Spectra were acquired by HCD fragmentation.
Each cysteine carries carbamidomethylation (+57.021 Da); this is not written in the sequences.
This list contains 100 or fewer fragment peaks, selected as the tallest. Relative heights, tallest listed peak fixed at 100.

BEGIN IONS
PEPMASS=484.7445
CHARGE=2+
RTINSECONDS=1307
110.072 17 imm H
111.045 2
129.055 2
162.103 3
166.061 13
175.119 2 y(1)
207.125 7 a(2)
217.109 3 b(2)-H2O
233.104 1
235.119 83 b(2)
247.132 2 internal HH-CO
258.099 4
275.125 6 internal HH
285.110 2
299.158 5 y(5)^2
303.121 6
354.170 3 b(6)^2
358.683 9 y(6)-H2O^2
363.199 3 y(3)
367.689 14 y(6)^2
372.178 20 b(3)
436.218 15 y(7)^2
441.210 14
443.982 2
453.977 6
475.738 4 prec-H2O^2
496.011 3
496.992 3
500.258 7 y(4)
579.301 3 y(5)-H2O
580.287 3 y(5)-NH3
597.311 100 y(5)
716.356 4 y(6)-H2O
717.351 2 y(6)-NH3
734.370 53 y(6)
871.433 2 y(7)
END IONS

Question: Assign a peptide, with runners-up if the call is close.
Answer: PHHPHTSR
Match confidence: 99%

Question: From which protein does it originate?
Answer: Proteasome inhibitor PI31 subunit (PSMF1, Q92530), residues 173 to 180.

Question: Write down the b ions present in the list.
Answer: b2, b3 and b6.

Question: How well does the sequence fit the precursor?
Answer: The calculated value is m/z 484.7441, and the resulting error is +0.8 ppm.